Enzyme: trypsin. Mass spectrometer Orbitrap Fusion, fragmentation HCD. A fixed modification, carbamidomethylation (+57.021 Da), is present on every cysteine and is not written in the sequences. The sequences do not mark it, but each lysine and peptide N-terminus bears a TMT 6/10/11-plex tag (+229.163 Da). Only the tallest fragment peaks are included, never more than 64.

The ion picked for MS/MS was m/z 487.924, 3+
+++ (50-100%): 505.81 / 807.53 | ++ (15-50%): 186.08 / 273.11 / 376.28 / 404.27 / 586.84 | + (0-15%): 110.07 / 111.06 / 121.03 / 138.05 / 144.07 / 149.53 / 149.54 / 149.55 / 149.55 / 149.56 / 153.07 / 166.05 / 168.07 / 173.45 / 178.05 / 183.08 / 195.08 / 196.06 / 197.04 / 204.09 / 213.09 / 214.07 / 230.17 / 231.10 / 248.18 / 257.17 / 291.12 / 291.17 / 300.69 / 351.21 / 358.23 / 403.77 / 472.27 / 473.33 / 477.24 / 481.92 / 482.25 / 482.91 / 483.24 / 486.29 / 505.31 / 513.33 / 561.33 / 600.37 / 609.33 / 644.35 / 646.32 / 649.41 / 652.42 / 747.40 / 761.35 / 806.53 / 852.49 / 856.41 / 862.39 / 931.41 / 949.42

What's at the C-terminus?
Lysine, written K.

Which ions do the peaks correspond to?
m/z 376.28: y1
m/z 257.17: y2++
m/z 761.35: b4
m/z 110.07: immonium H
m/z 230.17: cleaved tag
m/z 513.33: y2
m/z 600.37: y3
m/z 486.29: b2
m/z 949.42: b6
m/z 862.39: b5
m/z 358.23: b1
m/z 300.69: y3++
m/z 482.25: parent-NH3+++
m/z 481.92: parent-H2O+++
m/z 351.21: y4++
m/z 931.41: b6-H2O
m/z 646.32: b3

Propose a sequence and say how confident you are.
QQCDTSHK (prob. 99%)

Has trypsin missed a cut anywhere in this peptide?
Zero missed sites.

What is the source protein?
Acrosin-binding protein (ACRBP, Q8NEB7), residues 394 to 401.

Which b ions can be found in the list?
b1, b2, b3, b4, b5 and b6.

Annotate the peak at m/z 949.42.
For m/z 949.42, the assignment is b6: the first 6 residues (QQCDTS), charge 1+.